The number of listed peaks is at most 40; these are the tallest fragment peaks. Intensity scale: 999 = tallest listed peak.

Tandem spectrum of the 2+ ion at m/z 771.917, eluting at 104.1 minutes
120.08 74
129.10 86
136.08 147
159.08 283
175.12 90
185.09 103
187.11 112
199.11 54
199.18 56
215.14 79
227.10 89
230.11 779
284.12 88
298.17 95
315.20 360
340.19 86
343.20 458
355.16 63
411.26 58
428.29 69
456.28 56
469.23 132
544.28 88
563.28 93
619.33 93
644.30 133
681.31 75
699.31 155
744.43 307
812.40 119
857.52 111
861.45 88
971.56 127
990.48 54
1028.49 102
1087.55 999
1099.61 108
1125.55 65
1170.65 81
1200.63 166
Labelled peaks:
m/z 619.33: y5
m/z 861.45: y7 +LE
m/z 1087.55: y9 +PE
m/z 544.28: y9(2+)
m/z 1200.63: y10 +I
m/z 159.08: b2 +TG
m/z 230.11: b3 +A
m/z 343.20: b4 +I
m/z 456.28: b5 +I
m/z 129.10: y1-H2O
m/z 315.20: a4
m/z 428.29: a5
m/z 199.11: internal PE-CO
m/z 227.10: internal PE
m/z 340.19: internal IPE
m/z 469.23: internal PELE
m/z 699.31: internal PELETE
Match: TGAIIPELETEIEK
Assignment confidence: 0.99
Other candidates: none close
Modified residues: none
Monoisotopic mass: 1541.8189 Da
Share of listed intensity explained: 63%
Cleavages seen: 6 of 13
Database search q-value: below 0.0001
Taxon: Mytilus edulis
Observed mass: 1541.819 Da
Residues whose order the peaks leave open: T1-G2, P6-E7, L8-E9, T10-K14

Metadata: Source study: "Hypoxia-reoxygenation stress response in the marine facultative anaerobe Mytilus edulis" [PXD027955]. organism=Mytilus edulis. Recorded for this sample: material: digestive gland mitochondria; extract: phosphoprotein enrichment; treatment: normoxic control. The proteins had been digested by trypsin. The measurements were made on Q Exactive.